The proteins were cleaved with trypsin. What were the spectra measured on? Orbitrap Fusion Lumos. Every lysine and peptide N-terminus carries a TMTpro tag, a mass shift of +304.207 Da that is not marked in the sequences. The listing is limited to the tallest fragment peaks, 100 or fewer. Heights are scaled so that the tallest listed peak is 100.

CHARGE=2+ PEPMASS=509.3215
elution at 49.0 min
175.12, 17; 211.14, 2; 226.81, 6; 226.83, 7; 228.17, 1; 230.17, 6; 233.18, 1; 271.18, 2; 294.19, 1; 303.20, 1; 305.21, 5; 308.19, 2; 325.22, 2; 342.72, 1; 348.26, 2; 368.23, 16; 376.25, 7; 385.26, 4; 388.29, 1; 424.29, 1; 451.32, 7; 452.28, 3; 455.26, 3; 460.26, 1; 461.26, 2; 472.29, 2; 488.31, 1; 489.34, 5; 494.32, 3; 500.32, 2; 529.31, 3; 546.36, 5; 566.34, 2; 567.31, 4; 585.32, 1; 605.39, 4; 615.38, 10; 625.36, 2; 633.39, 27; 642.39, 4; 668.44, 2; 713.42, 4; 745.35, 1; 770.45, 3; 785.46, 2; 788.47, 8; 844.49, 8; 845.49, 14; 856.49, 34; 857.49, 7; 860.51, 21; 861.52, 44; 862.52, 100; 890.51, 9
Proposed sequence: ALGSPIR
Conf.: 0.75
Alternative assignments: ALGSPLR [0.25]
Mass alone cannot separate the I and L versions.
Observed mass: 1016.628 Da
Peak assignments for the leading candidate: 175.12: y1 | 385.26: y3 | 472.29: y4 | 529.31: y5 | 642.39: y6 | 376.25: b1 | 489.34: b2 | 546.36: b3 | 633.39: b4 | 271.18: y2-NH3 | 368.23: y3-NH3 | 455.26: y4-NH3 | 625.36: y6-NH3 | 615.38: b4-H2O | 348.26: a1 | 605.39: a4 | 500.32: parent-H2O²⁺ | 305.21: whole tag